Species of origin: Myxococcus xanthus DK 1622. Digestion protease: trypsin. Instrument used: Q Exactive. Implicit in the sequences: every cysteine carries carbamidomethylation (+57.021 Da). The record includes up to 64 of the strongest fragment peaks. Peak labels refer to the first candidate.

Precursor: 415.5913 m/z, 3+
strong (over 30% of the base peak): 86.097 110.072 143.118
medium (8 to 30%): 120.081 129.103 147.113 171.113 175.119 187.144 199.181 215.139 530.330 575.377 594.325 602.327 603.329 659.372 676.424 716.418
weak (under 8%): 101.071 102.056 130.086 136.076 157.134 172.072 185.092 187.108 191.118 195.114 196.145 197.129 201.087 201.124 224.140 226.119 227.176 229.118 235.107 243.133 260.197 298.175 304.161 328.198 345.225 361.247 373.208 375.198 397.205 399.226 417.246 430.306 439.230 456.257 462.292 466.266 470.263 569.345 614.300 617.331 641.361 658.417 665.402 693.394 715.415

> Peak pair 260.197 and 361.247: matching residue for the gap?
The separation is 101.050, consistent with threonine (T) at residue mass 101.048.

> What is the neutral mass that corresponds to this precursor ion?
M = (m/z − 1.00728) × 3 = 1243.752 Da.

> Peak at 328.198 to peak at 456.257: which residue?
The residue matching the gap of 128.059 is glutamine (Q), residue mass 128.059.

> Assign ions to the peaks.
147.11: y1
260.20: y2
361.25: y3
462.29: y4
575.38: y5
676.42: y6
328.20: b3
456.26: b4
569.35: b5
129.10: y1-H2O
130.09: y1-NH3
658.42: y6-H2O
439.23: b4-NH3
86.10: imm. L/I
101.07: imm. Q

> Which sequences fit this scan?
KQAQITLTTIK
Probability correct: 0.99
Close rivals: none close